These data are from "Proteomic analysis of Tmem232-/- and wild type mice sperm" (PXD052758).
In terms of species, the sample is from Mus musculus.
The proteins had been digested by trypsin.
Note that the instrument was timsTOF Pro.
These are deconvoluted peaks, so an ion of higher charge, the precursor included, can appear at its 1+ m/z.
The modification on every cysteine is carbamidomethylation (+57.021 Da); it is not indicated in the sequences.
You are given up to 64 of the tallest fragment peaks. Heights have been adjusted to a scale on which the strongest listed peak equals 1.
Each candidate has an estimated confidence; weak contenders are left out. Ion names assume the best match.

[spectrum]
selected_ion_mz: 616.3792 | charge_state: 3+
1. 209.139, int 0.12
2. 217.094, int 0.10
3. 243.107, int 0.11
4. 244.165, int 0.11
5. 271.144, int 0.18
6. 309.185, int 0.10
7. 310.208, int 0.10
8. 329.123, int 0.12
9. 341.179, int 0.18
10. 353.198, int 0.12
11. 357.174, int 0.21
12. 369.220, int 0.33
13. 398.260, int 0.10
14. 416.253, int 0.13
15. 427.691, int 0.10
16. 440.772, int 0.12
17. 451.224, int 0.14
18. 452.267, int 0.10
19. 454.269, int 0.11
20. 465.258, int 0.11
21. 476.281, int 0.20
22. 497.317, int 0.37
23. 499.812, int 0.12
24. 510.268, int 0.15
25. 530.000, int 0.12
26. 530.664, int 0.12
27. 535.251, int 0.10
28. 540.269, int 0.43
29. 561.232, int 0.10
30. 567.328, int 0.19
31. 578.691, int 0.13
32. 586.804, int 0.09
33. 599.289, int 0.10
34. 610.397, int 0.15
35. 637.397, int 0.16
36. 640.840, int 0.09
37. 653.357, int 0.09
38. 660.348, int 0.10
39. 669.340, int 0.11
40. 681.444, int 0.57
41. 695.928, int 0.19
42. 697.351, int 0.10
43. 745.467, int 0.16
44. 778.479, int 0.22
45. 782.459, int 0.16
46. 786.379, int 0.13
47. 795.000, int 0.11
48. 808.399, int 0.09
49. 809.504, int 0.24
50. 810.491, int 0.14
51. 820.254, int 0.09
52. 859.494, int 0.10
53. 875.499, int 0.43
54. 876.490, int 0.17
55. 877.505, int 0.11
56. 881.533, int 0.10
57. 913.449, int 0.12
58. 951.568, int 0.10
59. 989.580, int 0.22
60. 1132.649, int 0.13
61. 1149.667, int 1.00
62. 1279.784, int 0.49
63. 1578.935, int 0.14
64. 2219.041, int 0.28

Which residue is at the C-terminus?
Arginine, R.

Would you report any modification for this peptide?
No, there is none to report.

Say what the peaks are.
y3 +PPR 369.220
y4 +K 497.317
y5 +L 610.397
y6 +A 681.444
y7 +Q 809.504
y8++ +A 440.772
y9 +A 951.568
y9++ 476.281
y11 +PT 1149.667
y13++ +LK 695.928
y14++ +V 745.467
b7++ 398.260
y11-NH3 1132.649
b7-NH3 778.479
int PTAA 341.179

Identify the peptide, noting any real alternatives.
LFPVLKPTAAQALKPPR (secure)

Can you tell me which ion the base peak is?
m/z 1149.667: y11, the last 11 residues (PTAAQALKPPR), charge 1+.

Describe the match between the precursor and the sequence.
The calculated value is m/z 616.3804, and the resulting error is -1.9 ppm.

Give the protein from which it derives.
Leucine rich repeat containing 37 (Lrrc37, A2A9H6), residues 651 to 667.